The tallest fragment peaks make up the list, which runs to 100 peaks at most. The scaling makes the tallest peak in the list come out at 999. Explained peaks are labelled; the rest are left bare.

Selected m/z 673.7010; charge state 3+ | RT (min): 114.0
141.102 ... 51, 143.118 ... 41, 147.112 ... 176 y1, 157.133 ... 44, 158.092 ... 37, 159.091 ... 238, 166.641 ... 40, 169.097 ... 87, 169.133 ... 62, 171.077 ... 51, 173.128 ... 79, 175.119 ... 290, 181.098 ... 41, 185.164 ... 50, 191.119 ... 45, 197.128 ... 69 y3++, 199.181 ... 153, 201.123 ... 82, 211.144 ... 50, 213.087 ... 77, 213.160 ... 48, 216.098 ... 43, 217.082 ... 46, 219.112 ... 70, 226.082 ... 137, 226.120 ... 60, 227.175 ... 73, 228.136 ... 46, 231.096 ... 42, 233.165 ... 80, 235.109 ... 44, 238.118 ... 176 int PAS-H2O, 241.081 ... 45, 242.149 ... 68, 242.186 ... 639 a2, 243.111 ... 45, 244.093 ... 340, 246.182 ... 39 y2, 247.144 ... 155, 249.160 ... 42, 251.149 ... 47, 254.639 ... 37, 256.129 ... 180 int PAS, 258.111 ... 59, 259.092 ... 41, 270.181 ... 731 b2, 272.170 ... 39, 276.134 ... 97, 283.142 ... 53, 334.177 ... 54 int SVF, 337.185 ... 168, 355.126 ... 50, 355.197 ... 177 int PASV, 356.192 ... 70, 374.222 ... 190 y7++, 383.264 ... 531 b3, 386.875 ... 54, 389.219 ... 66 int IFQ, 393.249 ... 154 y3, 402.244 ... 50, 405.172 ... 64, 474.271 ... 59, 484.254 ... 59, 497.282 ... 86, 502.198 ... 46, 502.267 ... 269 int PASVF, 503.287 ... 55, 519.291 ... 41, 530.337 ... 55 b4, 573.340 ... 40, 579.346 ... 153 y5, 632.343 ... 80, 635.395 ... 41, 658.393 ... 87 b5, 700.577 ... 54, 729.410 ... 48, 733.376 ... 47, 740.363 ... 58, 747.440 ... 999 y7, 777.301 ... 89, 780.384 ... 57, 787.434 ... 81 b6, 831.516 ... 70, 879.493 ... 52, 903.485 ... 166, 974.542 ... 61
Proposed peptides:
1. [Carbamidomethyl]-VLIFQEENEIPASVFVK (0.75)
Measured neutral mass: 2018.081 Da

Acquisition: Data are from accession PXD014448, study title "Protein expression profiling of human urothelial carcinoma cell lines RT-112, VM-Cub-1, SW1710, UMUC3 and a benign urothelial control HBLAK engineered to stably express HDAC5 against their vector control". Origin (species): Homo sapiens. The study examines how stable lentiviral overexpression of HDAC5 changes the proteome of four urothelial carcinoma cell lines (RT112, VM-Cub-1, SW1710, UM-UC-3), each compared with its vector-only control. A benign immortalized urothelial cell line (HBLAK) with vector only was included as a non-cancerous reference. Sample details: strain: SW1710; material: cultured cells; genotype: HDAC5 overexpression (lentiviral); health: urothelial carcinoma; medium: DMEM GlutaMAX with 10% fetal calf serum. Peptides were produced with trypsin as the protease. Fragmentation was carried out by HCD, with Q Exactive as the instrument.